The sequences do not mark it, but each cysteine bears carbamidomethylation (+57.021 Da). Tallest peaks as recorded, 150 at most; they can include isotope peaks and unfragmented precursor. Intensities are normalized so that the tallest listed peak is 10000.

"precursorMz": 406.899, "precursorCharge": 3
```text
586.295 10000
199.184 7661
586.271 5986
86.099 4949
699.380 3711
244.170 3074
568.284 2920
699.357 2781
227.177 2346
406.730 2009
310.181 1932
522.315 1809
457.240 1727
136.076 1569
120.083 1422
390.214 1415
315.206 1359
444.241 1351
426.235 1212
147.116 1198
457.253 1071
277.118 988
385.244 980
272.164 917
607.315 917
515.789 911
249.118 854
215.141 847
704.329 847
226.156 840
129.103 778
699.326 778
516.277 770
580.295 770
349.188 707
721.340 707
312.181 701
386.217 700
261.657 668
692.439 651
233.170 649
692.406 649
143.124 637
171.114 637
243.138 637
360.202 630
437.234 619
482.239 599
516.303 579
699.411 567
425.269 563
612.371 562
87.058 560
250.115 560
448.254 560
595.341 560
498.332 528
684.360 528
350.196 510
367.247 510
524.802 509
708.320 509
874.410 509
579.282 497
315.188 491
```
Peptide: ILTGLNYEAPK (99%)
Mods: none
Elemental formula: C56H91N13O17
Calculated mass: 1217.6656 Da
Explained intensity: 36%
Backbone bonds with an ion: 8 of 10
Protein: Sterol-4-alpha-carboxylate 3-dehydrogenase, decarboxylating (NSDHL, Q15738)
Protein positions: 282-292
Taxon: Homo sapiens
Precursor neutral mass: 1217.675 Da
Peak assignments: 199.18 -> a(2), 86.10 -> imm(L/I), 244.17 -> y(2), 227.18 -> b(2), 136.08 -> imm(Y), 315.21 -> y(3), 444.24 -> y(4), 426.24 -> y(4)-H2O, 147.12 -> y(1), 385.24 -> b(4), 272.16 -> internal LTG, 607.32 -> y(5), 704.33 -> y(6)-NH3, 226.16 -> y(2)-H2O, 129.10 -> y(1)-H2O, 721.34 -> y(6), 437.23 -> y(8)-H2O^2, 612.37 -> b(6), 595.34 -> b(6)-NH3, 498.33 -> b(5)

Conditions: The sample was sourced from Homo sapiens. Digestion of the proteins employed trypsin. For these measurements the instrument was TripleTOF 5600.